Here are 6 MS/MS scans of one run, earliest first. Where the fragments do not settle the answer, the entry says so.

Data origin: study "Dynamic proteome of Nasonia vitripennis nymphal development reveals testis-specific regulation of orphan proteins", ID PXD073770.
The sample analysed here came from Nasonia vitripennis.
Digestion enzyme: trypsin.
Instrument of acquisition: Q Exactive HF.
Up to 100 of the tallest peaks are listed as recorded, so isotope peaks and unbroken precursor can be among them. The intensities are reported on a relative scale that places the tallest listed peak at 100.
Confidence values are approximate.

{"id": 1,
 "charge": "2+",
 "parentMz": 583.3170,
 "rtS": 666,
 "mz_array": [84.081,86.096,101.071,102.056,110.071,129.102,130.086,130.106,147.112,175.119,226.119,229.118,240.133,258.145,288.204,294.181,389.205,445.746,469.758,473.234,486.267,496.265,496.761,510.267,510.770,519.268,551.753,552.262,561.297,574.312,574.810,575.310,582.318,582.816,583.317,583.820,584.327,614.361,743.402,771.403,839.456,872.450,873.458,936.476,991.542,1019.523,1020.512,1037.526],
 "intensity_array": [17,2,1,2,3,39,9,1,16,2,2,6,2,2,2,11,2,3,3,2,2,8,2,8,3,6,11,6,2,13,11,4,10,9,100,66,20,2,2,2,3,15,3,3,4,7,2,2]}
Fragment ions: y1 +K 147.112, y2 +F 294.181, y4 +EE 552.262, b4 486.267, b5 +K 614.361, b6 +E 743.402, b7 +E 872.450, b8 +F 1019.523, b8(2+) 510.267, y1-H2O 129.102, y1-NH3 130.086, prec-H2O(2+) 574.312, prec(2+) 583.317, int(VE) 229.118, int(EK-H2O) 240.133, int(EK) 258.145, imm K-NH3 84.081, imm E 102.056, y1-H2O 13C 130.106, b8(2+) 13C 510.770, prec-H2O(2+) 13C 574.810, prec-H2O(2+) 13C2 575.310, prec(2+) 13C 583.820, prec(2+) 13C2 584.327, b7 13C 873.458
Possible peptides:
1) TRVEKEEFK, 80%
Precursor neutral mass: 1164.619 Da

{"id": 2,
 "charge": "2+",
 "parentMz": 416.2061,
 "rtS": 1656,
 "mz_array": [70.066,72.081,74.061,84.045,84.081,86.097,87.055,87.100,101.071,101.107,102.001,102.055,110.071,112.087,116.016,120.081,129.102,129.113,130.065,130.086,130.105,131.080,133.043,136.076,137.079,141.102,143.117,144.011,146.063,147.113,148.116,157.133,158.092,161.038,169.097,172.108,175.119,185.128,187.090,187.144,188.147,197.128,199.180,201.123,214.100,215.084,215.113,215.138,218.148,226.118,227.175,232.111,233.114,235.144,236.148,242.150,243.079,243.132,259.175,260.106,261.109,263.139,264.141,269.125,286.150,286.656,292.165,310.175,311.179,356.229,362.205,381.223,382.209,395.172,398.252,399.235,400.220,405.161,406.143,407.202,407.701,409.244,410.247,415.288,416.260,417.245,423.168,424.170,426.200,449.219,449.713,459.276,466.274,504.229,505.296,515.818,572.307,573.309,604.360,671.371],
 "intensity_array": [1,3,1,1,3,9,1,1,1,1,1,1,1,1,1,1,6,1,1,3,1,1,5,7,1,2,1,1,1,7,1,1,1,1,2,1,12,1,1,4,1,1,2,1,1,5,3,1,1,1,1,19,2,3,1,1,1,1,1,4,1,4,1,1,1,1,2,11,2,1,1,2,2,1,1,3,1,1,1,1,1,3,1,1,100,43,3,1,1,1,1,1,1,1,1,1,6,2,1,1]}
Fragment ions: -
Possible peptides: not identified
Precursor neutral mass: 830.398 Da

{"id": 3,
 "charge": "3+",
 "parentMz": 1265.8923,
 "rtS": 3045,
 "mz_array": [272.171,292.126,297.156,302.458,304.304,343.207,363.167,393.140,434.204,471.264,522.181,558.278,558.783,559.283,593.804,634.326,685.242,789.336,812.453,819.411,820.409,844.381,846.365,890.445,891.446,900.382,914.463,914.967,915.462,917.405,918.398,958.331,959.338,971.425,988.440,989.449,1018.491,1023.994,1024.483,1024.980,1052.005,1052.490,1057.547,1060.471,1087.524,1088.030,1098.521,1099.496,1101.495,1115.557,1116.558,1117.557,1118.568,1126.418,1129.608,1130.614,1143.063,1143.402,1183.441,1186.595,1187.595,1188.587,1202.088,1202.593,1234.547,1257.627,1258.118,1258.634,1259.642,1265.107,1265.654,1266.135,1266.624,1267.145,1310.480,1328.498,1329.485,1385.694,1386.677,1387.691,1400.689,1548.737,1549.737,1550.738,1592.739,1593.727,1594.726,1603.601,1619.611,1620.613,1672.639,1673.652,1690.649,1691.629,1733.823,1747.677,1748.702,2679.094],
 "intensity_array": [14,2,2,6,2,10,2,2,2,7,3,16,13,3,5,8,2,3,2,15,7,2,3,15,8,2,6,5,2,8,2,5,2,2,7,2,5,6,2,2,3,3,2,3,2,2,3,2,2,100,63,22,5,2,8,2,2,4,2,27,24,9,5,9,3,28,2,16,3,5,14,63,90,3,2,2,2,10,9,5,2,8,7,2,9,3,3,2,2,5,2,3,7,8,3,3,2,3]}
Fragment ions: -
Possible peptides: no confident match
Precursor neutral mass: 3794.655 Da
Some peaks fit a peptide that may have been co-isolated: YGGDEYSGEGQGQYQAGPQSGQYQAAPQAGQYQAPR (3+), giving y2 272.171, y3 343.207, b4 393.140, y4 471.264, b5 522.181, b6 685.242, y7 819.411, y8 890.445, y10 1115.557, y11 1186.595, y12 1257.627, b13 1328.498, y13 1385.694, b17 1747.677

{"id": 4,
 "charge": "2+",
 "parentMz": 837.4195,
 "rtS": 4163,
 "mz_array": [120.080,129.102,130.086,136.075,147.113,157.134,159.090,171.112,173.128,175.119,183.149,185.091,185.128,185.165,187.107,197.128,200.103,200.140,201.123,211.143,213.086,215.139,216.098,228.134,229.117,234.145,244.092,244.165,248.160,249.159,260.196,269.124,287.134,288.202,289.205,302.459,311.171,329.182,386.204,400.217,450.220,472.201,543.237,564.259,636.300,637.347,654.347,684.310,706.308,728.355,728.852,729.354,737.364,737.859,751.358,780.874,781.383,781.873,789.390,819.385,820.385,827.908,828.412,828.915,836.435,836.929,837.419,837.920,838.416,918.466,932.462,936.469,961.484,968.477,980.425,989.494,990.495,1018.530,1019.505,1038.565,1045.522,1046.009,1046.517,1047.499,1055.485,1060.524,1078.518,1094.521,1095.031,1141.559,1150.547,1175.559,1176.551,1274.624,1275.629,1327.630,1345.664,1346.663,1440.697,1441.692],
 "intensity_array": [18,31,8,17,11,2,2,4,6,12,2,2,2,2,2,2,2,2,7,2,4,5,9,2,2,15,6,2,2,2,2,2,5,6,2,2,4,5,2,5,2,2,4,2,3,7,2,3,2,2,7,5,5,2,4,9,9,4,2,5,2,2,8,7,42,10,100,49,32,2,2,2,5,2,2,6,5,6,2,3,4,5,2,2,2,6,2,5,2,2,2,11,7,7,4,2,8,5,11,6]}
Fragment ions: -
Possible peptides: no confident match
Precursor neutral mass: 1672.824 Da

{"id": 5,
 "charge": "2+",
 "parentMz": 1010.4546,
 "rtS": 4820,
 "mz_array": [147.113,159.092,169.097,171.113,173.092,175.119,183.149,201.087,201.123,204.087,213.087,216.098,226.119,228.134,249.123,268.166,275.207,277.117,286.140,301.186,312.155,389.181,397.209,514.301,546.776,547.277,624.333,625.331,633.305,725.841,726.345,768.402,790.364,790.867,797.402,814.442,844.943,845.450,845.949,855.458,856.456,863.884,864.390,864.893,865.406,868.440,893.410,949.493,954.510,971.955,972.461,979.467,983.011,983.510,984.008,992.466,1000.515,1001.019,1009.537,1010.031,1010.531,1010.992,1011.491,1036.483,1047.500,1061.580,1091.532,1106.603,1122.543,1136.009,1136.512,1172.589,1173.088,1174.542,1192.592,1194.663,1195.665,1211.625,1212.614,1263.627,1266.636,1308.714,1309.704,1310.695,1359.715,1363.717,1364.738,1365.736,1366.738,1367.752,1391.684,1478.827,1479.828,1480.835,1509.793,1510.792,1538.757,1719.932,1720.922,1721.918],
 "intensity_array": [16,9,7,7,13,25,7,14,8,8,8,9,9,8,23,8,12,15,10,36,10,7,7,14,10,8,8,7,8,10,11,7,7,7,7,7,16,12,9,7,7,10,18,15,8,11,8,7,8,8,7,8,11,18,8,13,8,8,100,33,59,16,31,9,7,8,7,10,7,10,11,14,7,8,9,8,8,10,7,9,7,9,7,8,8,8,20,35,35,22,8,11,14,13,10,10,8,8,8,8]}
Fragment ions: -
Possible peptides: unidentified
Precursor neutral mass: 2018.895 Da

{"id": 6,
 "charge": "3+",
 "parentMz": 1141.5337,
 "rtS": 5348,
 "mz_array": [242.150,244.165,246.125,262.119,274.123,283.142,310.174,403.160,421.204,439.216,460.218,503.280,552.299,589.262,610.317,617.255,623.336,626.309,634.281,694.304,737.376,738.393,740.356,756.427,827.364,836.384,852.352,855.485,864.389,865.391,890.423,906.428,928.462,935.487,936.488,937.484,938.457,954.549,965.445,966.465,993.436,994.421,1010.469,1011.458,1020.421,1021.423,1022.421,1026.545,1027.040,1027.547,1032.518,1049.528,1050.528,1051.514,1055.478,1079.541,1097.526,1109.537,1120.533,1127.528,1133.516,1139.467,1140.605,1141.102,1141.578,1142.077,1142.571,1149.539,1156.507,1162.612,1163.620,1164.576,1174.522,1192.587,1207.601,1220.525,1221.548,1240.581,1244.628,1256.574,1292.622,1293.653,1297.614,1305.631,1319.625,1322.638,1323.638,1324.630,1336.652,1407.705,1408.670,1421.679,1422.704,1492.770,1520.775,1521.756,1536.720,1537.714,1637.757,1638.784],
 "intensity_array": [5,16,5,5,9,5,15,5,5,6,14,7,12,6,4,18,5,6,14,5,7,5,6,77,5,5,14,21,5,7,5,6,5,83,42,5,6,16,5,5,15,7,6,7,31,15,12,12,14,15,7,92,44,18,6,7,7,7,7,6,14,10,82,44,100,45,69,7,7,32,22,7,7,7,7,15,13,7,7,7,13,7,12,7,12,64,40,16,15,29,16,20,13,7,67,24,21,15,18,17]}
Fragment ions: -
Possible peptides: unknown
Precursor neutral mass: 3421.579 Da